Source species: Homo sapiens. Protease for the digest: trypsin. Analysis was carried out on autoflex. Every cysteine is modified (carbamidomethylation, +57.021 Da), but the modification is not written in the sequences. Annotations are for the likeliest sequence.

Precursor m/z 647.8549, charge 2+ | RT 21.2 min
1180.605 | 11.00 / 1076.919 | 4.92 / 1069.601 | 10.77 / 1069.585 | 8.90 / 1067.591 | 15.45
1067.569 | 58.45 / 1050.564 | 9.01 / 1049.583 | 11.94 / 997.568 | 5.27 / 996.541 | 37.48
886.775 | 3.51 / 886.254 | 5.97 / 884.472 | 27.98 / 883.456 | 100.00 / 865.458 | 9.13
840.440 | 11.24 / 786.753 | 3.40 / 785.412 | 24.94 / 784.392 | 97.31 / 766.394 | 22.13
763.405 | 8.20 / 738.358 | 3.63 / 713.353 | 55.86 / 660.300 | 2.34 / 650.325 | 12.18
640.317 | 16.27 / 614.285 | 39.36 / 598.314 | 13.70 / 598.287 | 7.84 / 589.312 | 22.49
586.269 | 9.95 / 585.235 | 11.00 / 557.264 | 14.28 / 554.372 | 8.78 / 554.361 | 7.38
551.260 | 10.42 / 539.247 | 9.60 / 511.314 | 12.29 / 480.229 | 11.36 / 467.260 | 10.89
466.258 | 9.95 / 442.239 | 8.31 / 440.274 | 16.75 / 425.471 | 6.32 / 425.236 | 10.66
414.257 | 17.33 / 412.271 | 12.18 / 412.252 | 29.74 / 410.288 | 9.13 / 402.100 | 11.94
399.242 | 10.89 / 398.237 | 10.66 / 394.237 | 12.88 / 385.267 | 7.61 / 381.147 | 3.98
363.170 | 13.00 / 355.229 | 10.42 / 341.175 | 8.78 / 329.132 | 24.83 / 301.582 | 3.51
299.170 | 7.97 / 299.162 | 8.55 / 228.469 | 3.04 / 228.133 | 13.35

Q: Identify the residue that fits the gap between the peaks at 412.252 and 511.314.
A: The two peaks differ by 99.062; this matches valine (V), residue mass 99.068.

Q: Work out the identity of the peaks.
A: 228.133 is b2, 299.170 is b3, 355.229 is int ALVA, 381.147 is int GDHA, 394.237 is b4-H2O, 412.252 is b4, 442.239 is y4, 511.314 is b5, 539.247 is y5-H2O, 557.264 is y5, 589.312 is y12-H2O^2+, 598.314 is y12^2+, 614.285 is y6, 713.353 is y7, 784.392 is y8, 865.458 is y9-H2O, 883.456 is y9, 996.541 is y10, 1050.564 is y11-NH3, 1067.591 is y11

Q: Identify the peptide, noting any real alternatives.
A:
1. VQALVAVGDHASK | confident, 99%

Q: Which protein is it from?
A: Aspartate--tRNA ligase, cytoplasmic (DARS1, P14868), residues 87 to 99.

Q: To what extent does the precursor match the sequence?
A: The calculated m/z equals 647.8593; accordingly, the error equals -6.8 ppm.

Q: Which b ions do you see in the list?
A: b2, b3, b4 and b5.

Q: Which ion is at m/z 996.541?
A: At m/z 996.541 the ion is y10, which denotes the last 10 residues (LVAVGDHASK), charge 1+.